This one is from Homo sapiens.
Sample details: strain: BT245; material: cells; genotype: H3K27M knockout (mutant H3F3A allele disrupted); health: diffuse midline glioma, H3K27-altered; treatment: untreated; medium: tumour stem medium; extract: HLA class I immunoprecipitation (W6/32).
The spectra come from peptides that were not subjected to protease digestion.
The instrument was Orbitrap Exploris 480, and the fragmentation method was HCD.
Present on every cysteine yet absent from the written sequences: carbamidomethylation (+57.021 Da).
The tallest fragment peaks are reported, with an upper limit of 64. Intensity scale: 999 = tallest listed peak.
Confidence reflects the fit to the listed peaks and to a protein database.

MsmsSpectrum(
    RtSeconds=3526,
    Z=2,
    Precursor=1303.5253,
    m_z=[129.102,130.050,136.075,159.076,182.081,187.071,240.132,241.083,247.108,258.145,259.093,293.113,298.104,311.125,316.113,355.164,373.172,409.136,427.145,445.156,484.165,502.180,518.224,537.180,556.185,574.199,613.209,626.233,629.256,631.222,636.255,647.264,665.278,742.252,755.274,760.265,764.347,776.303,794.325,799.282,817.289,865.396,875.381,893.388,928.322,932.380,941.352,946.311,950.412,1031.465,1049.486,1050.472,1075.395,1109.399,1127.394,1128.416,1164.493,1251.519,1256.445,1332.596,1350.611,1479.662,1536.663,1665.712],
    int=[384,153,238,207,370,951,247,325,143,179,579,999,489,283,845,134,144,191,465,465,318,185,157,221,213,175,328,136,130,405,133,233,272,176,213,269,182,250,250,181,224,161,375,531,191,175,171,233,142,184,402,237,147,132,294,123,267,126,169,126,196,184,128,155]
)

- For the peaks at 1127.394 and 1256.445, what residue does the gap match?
  The interval measures 129.051 and matches glutamate (E), residue mass 129.043.

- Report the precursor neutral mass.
  2605.036 Da, where the mass equals 2 times (m/z − 1.00728).

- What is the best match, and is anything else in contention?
  1. EKDYEEVGVDSVEGEGEEEGEEY 0.99

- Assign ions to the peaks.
  182.081 = y1; 311.125 = y2; 626.233 = y5; 755.274 = y6; 941.352 = y8; 1127.394 = y10; 1256.445 = y11; 258.145 = b2; 373.172 = b3; 665.278 = b5; 794.325 = b6; 893.388 = b7; 950.412 = b8; 1049.486 = b9; 1164.493 = b10; 1251.519 = b11; 1350.611 = b12; 1479.662 = b13; 1536.663 = b14; 1665.712 = b15; 293.113 = y2-H2O; 1109.399 = y10-H2O; 240.132 = b2-H2O; 355.164 = b3-H2O; 518.224 = b4-H2O; 647.264 = b5-H2O; 776.303 = b6-H2O; 875.381 = b7-H2O; 1031.465 = b9-H2O; 1332.596 = b12-H2O; 865.396 = a7; 159.076 = EG-CO internal; 187.071 = EG internal; 241.083 = EE-H2O internal; 259.093 = EE internal; 298.104 = EGE-H2O internal; 316.113 = EGE internal; 445.156 = EGEE internal; 537.180 = DYEE internal; 136.075 = Imm-Y

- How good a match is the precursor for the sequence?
  Taking 1303.5248 as the calculated m/z, the error equals +0.4 ppm.

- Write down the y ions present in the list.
  y1, y2, y5, y6, y8, y10 and y11.

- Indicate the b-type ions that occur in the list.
  b2, b3, b5, b6, b7, b8, b9, b10, b11, b12, b13, b14 and b15.